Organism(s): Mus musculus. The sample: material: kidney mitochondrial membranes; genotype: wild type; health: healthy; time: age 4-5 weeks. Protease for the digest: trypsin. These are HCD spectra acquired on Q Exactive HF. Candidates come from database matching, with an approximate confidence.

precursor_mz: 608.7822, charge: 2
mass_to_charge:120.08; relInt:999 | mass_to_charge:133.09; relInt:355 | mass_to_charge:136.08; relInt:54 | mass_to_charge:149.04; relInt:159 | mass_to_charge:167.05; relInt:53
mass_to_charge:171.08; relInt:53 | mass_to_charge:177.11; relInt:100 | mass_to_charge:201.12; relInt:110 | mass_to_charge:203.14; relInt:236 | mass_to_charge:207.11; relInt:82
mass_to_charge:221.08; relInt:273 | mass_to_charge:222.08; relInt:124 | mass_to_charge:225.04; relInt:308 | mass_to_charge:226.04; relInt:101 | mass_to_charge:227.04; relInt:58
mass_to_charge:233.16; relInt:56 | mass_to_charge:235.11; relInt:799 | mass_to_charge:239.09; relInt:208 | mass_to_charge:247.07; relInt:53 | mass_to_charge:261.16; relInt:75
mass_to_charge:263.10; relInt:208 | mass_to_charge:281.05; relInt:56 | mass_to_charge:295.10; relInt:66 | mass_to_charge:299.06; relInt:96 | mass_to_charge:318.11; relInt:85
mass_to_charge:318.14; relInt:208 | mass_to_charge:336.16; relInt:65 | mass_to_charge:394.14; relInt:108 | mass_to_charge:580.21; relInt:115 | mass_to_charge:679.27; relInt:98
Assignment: DFMDAVTSFLA
Confidence: firm
Other candidates: none in contention
Mods: none; Molecular formula: C55H81N11O18S; Calculated mass: 1215.5482 Da; Mass error: +1.4 ppm; Matched intensity: 60%; Backbone bonds with an ion: 5 of 10; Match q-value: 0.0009; Protein match: sn-1-specific diacylglycerol lipase ABHD11 (Abhd11, Q8K4F5); Protein's organism: Mus musculus; Precursor neutral mass: 1215.550 Da; Termini: one end was not made by the enzyme; Order not shown by the fragments: D1-F2, D4-A5, T7-F9, L10-A11
Fragment assignments: 120.08 immonium F; 201.12 int VT; 203.14 y2; 233.16 int FL-CO; 235.11 a2; 247.07 int MD; 261.16 int FL; 263.10 b2; 318.11 int MDA; 318.14 int TSF-H2O; 336.16 int TSF; 394.14 b3; 580.21 b5; 679.27 b6